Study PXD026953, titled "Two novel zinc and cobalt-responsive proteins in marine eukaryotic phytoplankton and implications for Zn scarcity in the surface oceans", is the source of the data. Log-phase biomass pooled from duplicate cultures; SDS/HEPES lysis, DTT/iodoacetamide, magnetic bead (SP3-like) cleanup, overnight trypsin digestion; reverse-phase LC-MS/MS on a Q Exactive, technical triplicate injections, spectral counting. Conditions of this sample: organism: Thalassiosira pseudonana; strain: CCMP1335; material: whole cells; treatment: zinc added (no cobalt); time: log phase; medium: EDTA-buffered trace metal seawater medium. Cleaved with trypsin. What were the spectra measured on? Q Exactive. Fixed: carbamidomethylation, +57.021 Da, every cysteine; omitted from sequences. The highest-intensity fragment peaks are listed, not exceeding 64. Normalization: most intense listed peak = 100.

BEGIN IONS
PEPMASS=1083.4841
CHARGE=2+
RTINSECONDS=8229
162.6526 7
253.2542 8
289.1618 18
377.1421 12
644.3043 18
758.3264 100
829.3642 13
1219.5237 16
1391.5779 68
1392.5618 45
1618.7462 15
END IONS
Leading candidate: FGGDATLIGDEGGFAPPCDNR - 90%
Modified residues: only the fixed ones
Formula: C92H136N26O33S
Precursor mass error: +2.4 ppm
Cleavages seen: 6 of 20
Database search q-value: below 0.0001
Observed mass: 2164.954 Da
Order not shown by the fragments: F1-D4, A5-I8, G9-D10, E11-F14, P16-D19, N20-R21
Peak assignments:
289.1618	y2
758.3264	y6
829.3642	y7
1219.5237	y11
1391.5779	y13
377.1421	b4
644.3043	b7-H2O